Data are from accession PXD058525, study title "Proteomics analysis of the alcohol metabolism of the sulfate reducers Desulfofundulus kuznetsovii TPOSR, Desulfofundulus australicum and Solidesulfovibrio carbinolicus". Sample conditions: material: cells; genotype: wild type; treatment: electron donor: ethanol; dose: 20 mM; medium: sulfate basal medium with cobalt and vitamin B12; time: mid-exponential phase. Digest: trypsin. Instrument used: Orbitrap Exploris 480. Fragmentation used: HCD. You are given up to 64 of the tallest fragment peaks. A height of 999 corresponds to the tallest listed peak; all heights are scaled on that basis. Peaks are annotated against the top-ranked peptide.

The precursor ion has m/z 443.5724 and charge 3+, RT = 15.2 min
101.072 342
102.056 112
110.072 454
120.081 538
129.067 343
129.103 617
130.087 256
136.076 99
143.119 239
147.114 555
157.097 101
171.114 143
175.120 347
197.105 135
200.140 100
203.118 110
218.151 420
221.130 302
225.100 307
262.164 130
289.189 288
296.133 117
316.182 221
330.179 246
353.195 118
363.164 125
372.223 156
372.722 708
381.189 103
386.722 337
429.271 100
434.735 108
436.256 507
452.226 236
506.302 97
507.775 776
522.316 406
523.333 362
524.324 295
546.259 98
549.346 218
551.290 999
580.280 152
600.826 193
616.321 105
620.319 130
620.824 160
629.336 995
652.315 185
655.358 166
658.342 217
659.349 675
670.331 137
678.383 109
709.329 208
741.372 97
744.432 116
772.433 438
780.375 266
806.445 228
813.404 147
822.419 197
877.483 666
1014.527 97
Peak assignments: 101.07 a2; 102.06 Imm-E; 110.07 Imm-H; 120.08 Imm-F; 129.07 b2; 129.10 y1-H2O; 130.09 y1-NH3; 147.11 y1; 157.10 int GV; 197.11 int SH-CO; 200.14 a3; 218.15 y2; 225.10 int SH; 289.19 y3; 381.19 int GVSH; 436.26 y4; 452.23 b5; 507.78 y9++; 549.35 y5; 551.29 y10++; 600.83 y11++; 620.82 y12-NH3++; 629.34 y12++; 678.38 y6; 780.38 b8; 806.45 y7; 877.48 y8
Match: AGVSHAQEIFAAK [0.99]
Modified residues: none
Formula: C59H93N17O18
Theoretical neutral mass: 1327.6884 Da
Mass error: +5.2 ppm
Matched intensity: 56%
Backbone bonds with an ion: 12 of 12
Protein match: Uncharacterized protein (C3Y92_02960, A0A4P6HHK8)
Residues: 46-58
Observed mass: 1327.695 Da